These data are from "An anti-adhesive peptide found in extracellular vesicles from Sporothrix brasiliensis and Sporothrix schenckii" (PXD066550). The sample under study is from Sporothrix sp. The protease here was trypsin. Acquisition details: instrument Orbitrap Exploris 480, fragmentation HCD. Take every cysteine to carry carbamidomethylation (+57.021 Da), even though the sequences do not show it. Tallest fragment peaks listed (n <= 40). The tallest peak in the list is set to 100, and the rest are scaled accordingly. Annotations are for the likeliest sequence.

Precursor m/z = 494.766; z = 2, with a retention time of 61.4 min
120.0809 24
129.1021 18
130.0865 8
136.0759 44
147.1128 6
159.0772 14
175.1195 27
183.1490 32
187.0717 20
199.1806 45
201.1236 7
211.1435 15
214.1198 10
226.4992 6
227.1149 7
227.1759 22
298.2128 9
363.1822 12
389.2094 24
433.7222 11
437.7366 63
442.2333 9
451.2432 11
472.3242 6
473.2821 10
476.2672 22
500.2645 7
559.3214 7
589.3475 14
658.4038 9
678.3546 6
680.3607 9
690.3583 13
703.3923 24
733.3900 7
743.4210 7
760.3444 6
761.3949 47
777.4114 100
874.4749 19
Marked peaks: 159.08 = a2, 175.12 = y1, 187.07 = b2, 363.18 = y3, 476.27 = y4, 589.35 = y5, 703.39 = y6
Best hit: DAVNIIMGR
Conf.: confident
PTMs: none; Theoretical neutral mass: 987.5172 Da; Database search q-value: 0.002; Order not shown by the fragments: D1-A2, M7-G8